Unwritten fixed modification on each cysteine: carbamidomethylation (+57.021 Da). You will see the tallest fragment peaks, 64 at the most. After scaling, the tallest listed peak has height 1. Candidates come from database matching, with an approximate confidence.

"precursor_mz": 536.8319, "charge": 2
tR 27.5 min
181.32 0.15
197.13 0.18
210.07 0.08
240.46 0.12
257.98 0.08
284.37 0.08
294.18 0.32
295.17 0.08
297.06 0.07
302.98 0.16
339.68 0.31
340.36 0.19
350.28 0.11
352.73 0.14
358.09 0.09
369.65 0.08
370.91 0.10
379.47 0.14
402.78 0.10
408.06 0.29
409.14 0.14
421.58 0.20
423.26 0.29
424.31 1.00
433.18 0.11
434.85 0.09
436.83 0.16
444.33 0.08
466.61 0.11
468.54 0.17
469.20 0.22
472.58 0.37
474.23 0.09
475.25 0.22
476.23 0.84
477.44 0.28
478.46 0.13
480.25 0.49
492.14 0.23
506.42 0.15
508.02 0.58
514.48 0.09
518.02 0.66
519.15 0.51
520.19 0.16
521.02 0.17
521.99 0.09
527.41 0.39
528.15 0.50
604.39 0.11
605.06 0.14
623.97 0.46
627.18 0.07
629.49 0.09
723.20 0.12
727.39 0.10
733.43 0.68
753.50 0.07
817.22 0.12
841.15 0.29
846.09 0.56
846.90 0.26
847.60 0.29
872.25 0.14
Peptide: LIIEKPFGR
Conf.: almost certain
Bonds covered: 4 of 8
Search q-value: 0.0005
From protein: Glucose-6-phosphate 1-dehydrogenase (zwf, A0A2T5ILC9)
Location: 145-153
Peak annotations: {"210.07": "b2-NH3", "340.36": "b3", "469.20": "b4", "476.23": "y4", "480.25": "y8^2", "528.15": "parent-H2O^2", "604.39": "y5", "733.43": "y6"}

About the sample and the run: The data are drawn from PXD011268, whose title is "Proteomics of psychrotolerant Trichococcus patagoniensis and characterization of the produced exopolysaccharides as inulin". Species of origin: Trichococcus patagoniensis. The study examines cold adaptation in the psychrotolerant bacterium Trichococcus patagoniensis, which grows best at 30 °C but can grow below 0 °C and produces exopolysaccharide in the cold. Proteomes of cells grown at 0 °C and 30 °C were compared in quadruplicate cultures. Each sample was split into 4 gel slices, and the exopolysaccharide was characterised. Experimental condition: strain: DSM 18806T; material: cells; treatment: growth at 30 °C; extract: French press lysate, in-gel tryptic digest; fraction: gel slice b. Digestion enzyme: trypsin. Run on LTQ Orbitrap, fragmented with CID. Fragment masses are of low resolution, good to about 0.5 m/z.